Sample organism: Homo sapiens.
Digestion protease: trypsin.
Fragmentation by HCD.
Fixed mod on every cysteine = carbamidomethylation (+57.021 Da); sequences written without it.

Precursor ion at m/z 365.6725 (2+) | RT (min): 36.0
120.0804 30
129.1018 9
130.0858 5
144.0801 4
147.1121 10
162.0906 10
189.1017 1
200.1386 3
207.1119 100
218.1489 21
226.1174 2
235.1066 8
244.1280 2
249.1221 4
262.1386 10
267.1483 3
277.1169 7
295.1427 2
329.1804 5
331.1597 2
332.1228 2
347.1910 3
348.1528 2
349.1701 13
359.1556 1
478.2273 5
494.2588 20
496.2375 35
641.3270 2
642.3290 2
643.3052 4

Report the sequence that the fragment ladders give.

The precursor m/z of 365.6725 at charge 2+ translates to a neutral mass of 729.330 Da.

y series | from C-terminus | start H2O + H+ (19.018):
y1 147.1121: +128.0943 = K
y2 262.1386: +115.0265 = D
y3 349.1701: +87.0315 = S
y4 496.2375: +147.0674 = F
y5 643.3052: +147.0677 = F
From the last y ion up to MH+: 87.03 = S

Matched peptide: SFFSDK. Calculated mass: 729.333 Da.

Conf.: 99%
Ion assignments: 147.1121 y1, 262.1386 y2, 349.1701 y3, 496.2375 y4, 643.3052 y5, 235.1066 b2, 129.1018 y1-H2O, 130.0858 y1-NH3, 244.1280 y2-H2O, 331.1597 y3-H2O, 478.2273 y4-H2O, 207.1119 a2, 267.1483 int. FF-CO, 295.1427 int. FF, 120.0804 imm. F